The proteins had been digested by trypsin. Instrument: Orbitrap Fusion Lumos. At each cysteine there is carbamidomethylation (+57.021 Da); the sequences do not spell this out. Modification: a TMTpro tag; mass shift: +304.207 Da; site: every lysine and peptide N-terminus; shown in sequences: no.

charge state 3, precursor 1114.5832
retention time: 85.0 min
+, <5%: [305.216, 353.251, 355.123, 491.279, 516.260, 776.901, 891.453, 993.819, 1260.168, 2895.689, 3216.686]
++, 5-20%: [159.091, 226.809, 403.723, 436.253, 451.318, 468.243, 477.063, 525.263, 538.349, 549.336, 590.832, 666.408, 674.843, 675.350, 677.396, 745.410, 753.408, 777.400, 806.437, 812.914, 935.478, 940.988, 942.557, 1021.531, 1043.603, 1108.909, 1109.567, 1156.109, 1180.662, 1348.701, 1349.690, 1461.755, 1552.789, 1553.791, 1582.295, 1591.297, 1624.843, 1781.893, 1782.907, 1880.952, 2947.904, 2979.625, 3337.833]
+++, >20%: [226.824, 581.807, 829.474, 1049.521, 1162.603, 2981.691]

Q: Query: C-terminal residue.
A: Lysine, written K.

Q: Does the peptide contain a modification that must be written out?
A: No reportable modification.

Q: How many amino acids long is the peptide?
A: Length: 24 residues.

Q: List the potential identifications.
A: MLQEENIWIVGTAGEADHTLYQSK
Estimated confidence: 0.99

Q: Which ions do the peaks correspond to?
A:
mz,ion
159.091,imm(W)
305.216,cleaved tag
436.253,b1
451.318,y1
538.349,y2
549.336,b2
590.832,y7 2+
666.408,y3
675.350,y9-NH3 2+
677.396,b3
776.901,y11 2+
777.400,y11 2+ iso1
806.437,b4
829.474,y4
891.453,y14 2+
935.478,b5
940.988,y15 2+
942.557,y5
1021.531,a6
1043.603,y6
1049.521,b6
1108.909,p-NH3 3+
1162.603,b7
1180.662,y7
1349.690,y9-NH3
1461.755,b9
1552.789,y11
1553.791,y11 iso1
1781.893,y14
1782.907,y14 iso1
1880.952,y15

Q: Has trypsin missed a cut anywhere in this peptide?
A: None.